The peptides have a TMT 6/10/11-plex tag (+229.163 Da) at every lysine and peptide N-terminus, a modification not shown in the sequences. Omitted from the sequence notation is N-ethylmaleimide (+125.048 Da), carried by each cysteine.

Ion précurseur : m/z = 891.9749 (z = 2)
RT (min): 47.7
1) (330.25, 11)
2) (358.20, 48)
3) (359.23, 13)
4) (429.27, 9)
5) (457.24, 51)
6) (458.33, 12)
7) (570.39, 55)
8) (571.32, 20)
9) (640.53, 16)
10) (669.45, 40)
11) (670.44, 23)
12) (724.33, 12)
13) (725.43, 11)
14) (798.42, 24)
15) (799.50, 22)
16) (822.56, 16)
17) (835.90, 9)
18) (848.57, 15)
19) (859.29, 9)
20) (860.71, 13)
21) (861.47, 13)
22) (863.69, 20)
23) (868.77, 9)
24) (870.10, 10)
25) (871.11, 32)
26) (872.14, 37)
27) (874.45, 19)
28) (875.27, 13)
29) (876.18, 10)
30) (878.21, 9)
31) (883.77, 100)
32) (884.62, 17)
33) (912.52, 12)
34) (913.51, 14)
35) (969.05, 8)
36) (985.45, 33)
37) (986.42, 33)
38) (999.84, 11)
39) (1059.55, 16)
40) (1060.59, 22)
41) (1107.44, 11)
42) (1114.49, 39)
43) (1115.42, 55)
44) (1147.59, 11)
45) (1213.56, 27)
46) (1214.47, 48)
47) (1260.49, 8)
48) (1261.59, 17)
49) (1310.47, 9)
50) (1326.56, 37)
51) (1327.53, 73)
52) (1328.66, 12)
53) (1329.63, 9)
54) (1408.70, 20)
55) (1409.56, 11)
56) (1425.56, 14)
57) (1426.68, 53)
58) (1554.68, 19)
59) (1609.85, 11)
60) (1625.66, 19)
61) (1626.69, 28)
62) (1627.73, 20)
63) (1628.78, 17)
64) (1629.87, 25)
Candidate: QVLVENFSNFSNR
Match confidence: firm
Modified residues: only the fixed ones
Elemental formula: C76[13C]4H124N21[15N]O24
Calculated mass: 1781.9263 Da
Cleavages seen: 7 of 12
Measured neutral mass: 1781.935 Da
Peak identities: y6 = 724.33 | y8 = 985.45 | y9 = 1114.49 | y10 = 1213.56 | y11 = 1326.56 | y12 = 1425.56 | b1 = 358.20 | b2 = 457.24 | b3 = 570.39 | b4 = 669.45 | b5 = 798.42 | b6 = 912.52 | b7 = 1059.55 | y12-NH3 = 1408.70 | a1 = 330.25 | a2 = 429.27 | prec-NH3++ = 883.77 | b1 isotope = 359.23 | b2 isotope = 458.33 | b3 isotope = 571.32 | b4 isotope = 670.44 | y12-NH3 isotope = 1409.56

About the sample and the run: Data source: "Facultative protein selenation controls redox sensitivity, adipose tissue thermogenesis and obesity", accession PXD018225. This sample is of Mus musculus origin. Enzymatic digestion was performed using trypsin. Tandem mass spectra were obtained on LTQ Orbitrap Velos by means of CID fragmentation. Fragment m/z values are accurate only to about 0.5.